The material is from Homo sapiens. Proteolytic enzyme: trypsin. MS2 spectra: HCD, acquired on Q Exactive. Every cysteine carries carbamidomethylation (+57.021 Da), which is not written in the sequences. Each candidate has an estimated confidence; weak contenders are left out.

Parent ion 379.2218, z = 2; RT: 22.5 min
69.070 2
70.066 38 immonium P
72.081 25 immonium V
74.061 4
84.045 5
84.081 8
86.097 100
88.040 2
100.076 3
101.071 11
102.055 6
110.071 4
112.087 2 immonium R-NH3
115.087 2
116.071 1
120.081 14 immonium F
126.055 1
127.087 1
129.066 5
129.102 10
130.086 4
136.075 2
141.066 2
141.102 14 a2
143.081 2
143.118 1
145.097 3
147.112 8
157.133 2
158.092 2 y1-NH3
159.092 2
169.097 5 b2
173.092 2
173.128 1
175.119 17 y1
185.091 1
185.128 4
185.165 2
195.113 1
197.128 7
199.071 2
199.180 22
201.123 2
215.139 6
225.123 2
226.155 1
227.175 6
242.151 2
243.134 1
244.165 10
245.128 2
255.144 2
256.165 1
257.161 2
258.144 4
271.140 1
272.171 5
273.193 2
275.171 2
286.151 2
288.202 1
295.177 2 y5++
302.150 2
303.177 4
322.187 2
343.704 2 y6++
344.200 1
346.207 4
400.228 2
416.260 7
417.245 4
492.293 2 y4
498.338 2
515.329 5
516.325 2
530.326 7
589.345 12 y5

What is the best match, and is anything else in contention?
APPFVAR
Estimated probability: 0.90

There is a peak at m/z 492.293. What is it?
For m/z 492.293, the assignment is y4: the last 4 residues (FVAR), charge 1+.

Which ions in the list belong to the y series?
y1, y4, y5 and y6.

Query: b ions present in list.
b2.

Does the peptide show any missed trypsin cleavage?
Missed cleavages: none.